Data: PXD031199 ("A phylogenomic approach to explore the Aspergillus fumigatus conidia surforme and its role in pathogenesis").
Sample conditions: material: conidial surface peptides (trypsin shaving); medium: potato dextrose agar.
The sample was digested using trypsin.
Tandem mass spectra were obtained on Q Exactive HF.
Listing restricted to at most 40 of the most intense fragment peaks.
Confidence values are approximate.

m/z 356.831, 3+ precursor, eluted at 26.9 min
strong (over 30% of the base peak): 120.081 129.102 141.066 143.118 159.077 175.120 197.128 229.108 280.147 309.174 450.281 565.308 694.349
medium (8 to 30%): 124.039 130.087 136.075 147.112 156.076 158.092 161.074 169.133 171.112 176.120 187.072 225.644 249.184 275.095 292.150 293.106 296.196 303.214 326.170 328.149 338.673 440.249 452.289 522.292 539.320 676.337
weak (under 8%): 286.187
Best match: GMGEEDFKR (0.99)
Chemical formula: C44H69N13O16S
Calculated monoisotopic mass: 1067.4706 Da
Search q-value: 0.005
Residues whose order the peaks leave open: G1-E4
Interpreted peaks: 120.081 = Imm-F; 158.092 = y1-NH3; 161.074 = a2; 175.120 = y1; 225.644 = y3^2; 286.187 = y2-NH3; 303.214 = y2; 338.673 = y5-H2O^2; 450.281 = y3; 565.308 = y4; 676.337 = y5-H2O; 694.349 = y5